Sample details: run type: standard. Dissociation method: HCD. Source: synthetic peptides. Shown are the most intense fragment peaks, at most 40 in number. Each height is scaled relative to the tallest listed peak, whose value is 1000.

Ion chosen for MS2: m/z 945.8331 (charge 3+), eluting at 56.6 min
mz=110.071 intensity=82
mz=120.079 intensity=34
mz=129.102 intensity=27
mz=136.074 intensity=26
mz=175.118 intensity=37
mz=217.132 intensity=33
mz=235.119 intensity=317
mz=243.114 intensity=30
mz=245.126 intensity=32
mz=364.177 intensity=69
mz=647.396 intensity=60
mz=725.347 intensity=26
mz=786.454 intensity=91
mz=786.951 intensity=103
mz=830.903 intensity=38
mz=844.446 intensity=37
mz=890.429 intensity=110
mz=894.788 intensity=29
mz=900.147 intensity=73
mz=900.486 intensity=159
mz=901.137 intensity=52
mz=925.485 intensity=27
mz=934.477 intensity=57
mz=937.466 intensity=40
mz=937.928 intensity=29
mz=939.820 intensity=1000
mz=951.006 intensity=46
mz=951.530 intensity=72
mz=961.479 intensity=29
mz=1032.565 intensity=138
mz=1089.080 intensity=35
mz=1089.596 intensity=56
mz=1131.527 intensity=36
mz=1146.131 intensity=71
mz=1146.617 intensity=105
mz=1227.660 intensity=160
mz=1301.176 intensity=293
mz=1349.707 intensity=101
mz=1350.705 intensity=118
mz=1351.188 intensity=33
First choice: HPFYNLYTLDYDVALLELAGPVRR
Confidence: probable
Runners-up: none
Modified residues: none | Calculated mass: 2834.4755 Da | Precursor error: +0.7 ppm | Share of listed intensity explained: 75%
Fragment matches: parent-H2O^3 939.82; b(2) 235.12; y(22)^2 1301.18; y(21)^2 1227.66; y(23)^3+i 900.49; y(18)^2 1032.57; y(14)^2+i 786.95; y(23)^2 1349.71; y(14)^2 786.45; Imm-H 110.07; y(23)^3 900.15; y(20)^2 1146.13; b(3)-H2O 364.18; y(12)^2 647.40; y(1) 175.12; y(19)^2 1089.08; Imm-F 120.08; int. PF-CO 217.13; int. PF 245.13; b(16)-NH3^2 961.48; Imm-Y 136.07